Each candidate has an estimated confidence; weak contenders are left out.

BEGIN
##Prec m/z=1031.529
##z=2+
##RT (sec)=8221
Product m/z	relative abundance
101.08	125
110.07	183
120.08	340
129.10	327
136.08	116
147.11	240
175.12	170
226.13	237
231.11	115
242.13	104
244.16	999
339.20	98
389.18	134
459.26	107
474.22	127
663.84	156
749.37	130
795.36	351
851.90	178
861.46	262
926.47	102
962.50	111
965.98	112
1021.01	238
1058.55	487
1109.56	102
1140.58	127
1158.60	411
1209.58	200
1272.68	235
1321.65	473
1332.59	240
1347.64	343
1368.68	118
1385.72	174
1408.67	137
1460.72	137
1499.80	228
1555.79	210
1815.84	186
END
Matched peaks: immonium F 120.08 | y1-18 129.10 | y10 1058.55 | y12 1272.68 | y15 1499.80
Leading candidate: ENFTAGGLLTPSAVTEVMPK (confidence 0.60)
Measured neutral mass: 2061.043 Da

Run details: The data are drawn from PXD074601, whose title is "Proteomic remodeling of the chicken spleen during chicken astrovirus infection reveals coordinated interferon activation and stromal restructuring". The sample derives from Gallus gallus. Experimental condition: strain: specific-pathogen-free White Leghorn; material: spleen; time: 4 days post-infection. The protein sample was treated with trypsin for digestion. Data acquired on Q Exactive.